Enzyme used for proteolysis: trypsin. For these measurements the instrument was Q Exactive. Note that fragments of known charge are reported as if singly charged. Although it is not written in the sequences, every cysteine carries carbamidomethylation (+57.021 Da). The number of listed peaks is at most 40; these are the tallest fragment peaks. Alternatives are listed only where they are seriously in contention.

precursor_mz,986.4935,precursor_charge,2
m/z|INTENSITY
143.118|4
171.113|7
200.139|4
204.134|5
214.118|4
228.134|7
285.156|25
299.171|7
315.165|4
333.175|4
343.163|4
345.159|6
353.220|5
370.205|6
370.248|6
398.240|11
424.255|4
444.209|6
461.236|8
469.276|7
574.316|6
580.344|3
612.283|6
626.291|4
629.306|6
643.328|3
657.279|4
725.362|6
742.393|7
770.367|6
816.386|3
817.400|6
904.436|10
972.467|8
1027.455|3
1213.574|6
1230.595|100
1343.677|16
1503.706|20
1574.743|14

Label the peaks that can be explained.
- a2, 143.118
- b2, 171.113
- int NL-CO, 200.139
- y2, 204.134
- int VN, 214.118
- int NL, 228.134
- b3, 285.156
- int NLA, 299.171
- y3-H2O, 315.165
- y3, 333.175
- int LAC, 345.159
- b4, 398.240
- y4-NH3, 444.209
- y4, 461.236
- b5, 469.276
- y5, 574.316
- b6-NH3, 612.283
- b6, 629.306
- int PTQSNE, 657.279
- b7-NH3, 725.362
- b7, 742.393
- y7, 817.400
- y8, 904.436
- y11-NH3, 1213.574
- y11, 1230.595
- y12, 1343.677
- y13, 1503.706
- y14, 1574.743

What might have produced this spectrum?
AVNLACLPTQSNEIQEGK
Confidence in the match: secure, 99%
Other contenders: none in contention

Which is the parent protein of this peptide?
Peptidase S1 domain-containing protein (NEMVEDRAFT_v1g218670, A7SWQ6), residues 52 to 69 (shared; other genes: 1).